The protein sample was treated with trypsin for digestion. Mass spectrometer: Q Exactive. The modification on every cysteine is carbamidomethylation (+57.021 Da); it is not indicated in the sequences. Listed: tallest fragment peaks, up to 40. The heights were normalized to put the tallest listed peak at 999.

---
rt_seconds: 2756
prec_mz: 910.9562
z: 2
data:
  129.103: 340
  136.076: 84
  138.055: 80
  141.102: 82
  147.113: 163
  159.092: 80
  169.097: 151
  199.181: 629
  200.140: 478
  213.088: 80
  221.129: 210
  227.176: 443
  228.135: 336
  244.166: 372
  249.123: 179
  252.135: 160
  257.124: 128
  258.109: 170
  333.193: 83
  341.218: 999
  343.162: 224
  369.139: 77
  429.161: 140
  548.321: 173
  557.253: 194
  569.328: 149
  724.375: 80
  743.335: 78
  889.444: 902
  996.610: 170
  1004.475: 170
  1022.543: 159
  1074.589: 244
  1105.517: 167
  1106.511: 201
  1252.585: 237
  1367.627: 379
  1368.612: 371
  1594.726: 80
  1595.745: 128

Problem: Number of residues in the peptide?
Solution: 15 residues long.

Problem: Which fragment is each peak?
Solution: 147.113 y1 | 333.193 y2 | 548.321 y4 | 889.444 y7 | 1004.475 y8 | 1105.517 y9 | 1252.585 y10 | 1367.627 y11 | 1594.726 y13 | 227.176 b2 | 341.218 b3 | 569.328 b5 | 129.103 y1-H2O | 199.181 a2 | 200.140 int. IN-CO | 213.088 int. DP | 221.129 int. FT-CO | 228.135 int. IN | 249.123 int. FT | 343.162 int. NID | 429.161 int. TDPD | 557.253 int. PDESK | 743.335 int. PDESKW | 159.092 imm W | 1106.511 y9 13C

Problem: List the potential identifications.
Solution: {"LINIDFTDPDESKWK": "99%"}

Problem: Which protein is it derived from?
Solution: Prolyl endopeptidase (Prep, Q9QUR6), residues 313 to 327.

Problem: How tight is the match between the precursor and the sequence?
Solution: The expected m/z is 910.9569, making the error -0.8 ppm.

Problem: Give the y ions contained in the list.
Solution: y1, y2, y4, y7, y8, y9, y10, y11 and y13.

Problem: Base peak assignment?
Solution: You are looking at b3 at m/z 341.218, which corresponds to the first 3 residues (LIN), charge 1+.